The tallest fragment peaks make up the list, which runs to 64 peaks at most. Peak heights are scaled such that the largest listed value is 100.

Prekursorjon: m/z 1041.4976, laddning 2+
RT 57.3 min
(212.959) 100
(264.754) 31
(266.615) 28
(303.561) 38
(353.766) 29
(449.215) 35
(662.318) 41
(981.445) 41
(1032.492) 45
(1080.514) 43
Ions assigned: y3 449.215; y5 662.318; y8 981.445; precursor-H2O++ 1032.492; y9 1080.514
Call: QTVTGGESEIVDGFNVC(pam)QK
Estimated confidence: 60%
Other contenders: -
Measured neutral mass: 2080.981 Da

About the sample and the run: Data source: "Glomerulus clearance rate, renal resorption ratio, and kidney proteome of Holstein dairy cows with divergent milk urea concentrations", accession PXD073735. The biological source of the sample is Bos taurus. The sample: strain: German Holstein; material: kidney cortex and medulla; medium: total mixed ration, 15% crude protein. Digest: trypsin. Recorded on Q Exactive HF.